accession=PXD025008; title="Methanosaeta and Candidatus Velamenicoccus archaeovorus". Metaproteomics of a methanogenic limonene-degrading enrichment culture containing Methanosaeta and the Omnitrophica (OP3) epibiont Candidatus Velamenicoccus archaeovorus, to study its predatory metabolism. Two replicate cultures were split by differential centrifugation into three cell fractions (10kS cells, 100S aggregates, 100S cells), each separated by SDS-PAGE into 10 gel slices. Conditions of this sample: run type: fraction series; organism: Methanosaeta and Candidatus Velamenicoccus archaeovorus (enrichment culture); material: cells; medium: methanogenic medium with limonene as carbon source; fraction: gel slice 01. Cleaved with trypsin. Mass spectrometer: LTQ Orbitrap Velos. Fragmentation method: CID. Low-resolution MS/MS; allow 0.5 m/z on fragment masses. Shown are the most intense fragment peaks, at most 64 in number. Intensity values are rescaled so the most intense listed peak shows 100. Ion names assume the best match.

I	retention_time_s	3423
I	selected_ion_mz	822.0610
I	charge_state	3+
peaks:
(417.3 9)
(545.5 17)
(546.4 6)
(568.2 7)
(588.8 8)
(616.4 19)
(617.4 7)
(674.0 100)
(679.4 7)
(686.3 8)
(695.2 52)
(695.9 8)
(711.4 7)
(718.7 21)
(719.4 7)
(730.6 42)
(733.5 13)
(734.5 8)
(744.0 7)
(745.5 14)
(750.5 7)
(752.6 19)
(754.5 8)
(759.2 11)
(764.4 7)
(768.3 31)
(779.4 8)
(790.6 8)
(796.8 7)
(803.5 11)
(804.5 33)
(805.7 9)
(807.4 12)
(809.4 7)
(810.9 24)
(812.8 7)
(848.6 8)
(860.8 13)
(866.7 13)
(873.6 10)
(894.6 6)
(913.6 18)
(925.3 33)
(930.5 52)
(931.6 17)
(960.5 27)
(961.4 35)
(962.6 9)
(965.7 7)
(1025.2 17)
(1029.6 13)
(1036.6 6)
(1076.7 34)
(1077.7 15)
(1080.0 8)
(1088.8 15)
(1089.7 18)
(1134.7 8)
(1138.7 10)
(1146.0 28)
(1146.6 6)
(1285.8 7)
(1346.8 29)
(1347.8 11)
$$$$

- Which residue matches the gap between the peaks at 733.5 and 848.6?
  The interval measures 115.1 and matches aspartate (D), residue mass 115.0.

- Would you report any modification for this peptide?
  The answer is no.

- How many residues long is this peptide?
  Its length is 21 residues.

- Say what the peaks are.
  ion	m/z
y3 +QNR	417.3
y4 +Q	545.5
y5 +A	616.4
y6 +E	745.5
y7 +Q	873.6
y8 +G	930.5
y9 +V	1029.6
y10(2+) +F	588.8
y12(2+) +PD	695.2
y13(2+) +D	752.6
y15(2+) +DL	866.7
y18(2+) +KVI	1036.6
b6	733.5
b7 +D	848.6
b8 +L	961.4
b9 +D	1076.7
b12(2+) +PDF	718.7
b13(2+) +V	768.3
b14(2+) +G	796.8
b15(2+) +Q	860.8
b16(2+) +E	925.3
b17(2+) +A	960.5
b19(2+) +QQ	1088.8
b20(2+) +N	1146.0
y8-NH3	913.6
b13-H2O(2+)	759.2
y4 M+1	546.4
y5 M+1	617.4
y8 M+1	931.6
b9 M+1	1077.7

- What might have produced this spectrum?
  NYDKVIDLDPDFVGQEAQQNR (very high, 99%)

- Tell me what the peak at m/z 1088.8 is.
  m/z 1088.8: b19(2+), the first 19 residues (NYDKVIDLDPDFVGQEAQQ), charge 2+.

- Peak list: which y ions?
  y3, y4, y5, y6, y7, y8, y9, y10, y12, y13, y15 and y18.

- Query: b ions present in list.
  b6, b7, b8, b9, b12, b13, b14, b15, b16, b17, b19 and b20.

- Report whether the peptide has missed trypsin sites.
  1 skipped, after K4.